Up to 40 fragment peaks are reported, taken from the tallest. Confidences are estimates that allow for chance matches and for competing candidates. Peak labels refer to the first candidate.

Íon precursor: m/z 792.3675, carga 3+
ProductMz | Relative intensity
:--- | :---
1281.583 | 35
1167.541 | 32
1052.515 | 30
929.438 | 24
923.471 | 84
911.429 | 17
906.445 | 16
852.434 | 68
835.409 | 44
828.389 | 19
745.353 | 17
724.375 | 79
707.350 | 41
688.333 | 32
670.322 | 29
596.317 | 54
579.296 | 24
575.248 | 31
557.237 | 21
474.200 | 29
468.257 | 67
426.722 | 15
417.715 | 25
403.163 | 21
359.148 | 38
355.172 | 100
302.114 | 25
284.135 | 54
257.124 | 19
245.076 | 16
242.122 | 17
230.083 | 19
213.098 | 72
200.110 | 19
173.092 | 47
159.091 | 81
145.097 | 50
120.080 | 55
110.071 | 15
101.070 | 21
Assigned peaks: 213.10 = y2 +HG | 284.14 = y3 +A | 355.17 = y4 +A | 468.26 = y5 +L | 596.32 = y6 +Q | 724.38 = y7 +Q | 852.43 = y8 +Q | 426.72 = y8^2 | 923.47 = y9 +A | 1052.52 = y10 +E | 1167.54 = y11 +D | 1281.58 = y12 +N | 173.09 = b2 +TA | 474.20 = b4 +WD | 575.25 = b5 +T | 688.33 = b6 +L | 745.35 = b7 +G | 707.35 = y7-NH3 | 835.41 = y8-NH3 | 906.45 = y9-NH3 | 557.24 = b5-H2O | 670.32 = b6-H2O | 828.39 = b8-H2O | 929.44 = b9-H2O | 145.10 = a2 | 245.08 = int. DE | 257.12 = int. QQ | 302.11 = int. WD | 403.16 = int. WDT | 101.07 = immonium Q | 110.07 = immonium H | 120.08 = immonium F | 159.09 = immonium W
Proposed peptide: TAWDTLGTTFNDEAQQQLAAHG, 0.99
Modified residues: none
Elemental formula: C102H151N29O37
Monoisotopic mass: 2374.0826 Da
Bonds covered: 16 of 21
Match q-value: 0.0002
Cleavage: one end was not made by the enzyme
Stretches of unproven order: T1-A2, W3-D4, T8-F10, H21-G22

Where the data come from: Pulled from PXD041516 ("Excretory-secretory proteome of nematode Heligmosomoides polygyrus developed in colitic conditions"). Biological source: Heligmosomoides polygyrus bakeri. The sample: material: excretory-secretory products; time: L4 stage (6 days post infection). The protease used was trypsin. Instrument = LTQ Orbitrap Elite.